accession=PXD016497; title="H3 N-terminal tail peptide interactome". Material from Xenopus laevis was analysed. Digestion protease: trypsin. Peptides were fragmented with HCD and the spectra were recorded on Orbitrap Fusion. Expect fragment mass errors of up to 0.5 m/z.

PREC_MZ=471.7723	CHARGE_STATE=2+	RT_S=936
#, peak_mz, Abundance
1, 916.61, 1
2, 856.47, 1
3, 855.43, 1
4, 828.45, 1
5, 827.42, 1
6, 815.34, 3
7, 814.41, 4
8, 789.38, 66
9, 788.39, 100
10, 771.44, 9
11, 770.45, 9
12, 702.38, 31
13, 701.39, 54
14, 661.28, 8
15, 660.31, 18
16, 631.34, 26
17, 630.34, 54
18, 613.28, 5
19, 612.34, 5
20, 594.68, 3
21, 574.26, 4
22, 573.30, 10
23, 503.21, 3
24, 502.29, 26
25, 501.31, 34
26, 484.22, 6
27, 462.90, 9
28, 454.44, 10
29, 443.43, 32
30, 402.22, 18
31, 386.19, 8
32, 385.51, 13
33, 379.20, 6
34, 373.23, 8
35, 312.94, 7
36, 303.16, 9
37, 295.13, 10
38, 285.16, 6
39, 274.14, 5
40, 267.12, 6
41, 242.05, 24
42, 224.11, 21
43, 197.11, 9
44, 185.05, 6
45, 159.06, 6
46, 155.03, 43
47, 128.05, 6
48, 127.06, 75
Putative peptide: GPSAEVVRK [secure]
Share of listed intensity explained: 76%; Bond coverage: 7 of 8; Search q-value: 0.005; From protein: Pyruvate carboxylase (pc.L, A0A974D4L2); Organism: Xenopus laevis; Neutral mass: 941.530 Da; Specificity: one end was not made by the enzyme
Labelled peaks: 127.06 (a2), 155.03 (b2), 224.11 (b3-H2O), 242.05 (b3), 295.13 (b4-H2O), 303.16 (y2), 402.22 (y3), 443.43 (y8 2+), 462.90 (p-H2O 2+), 484.22 (y4-NH3), 501.31 (y4), 613.28 (y5-NH3), 630.34 (y5), 631.34 (y5 isotope), 701.39 (y6), 702.38 (y6 isotope), 770.45 (y7-H2O), 788.39 (y7), 789.38 (y7 isotope)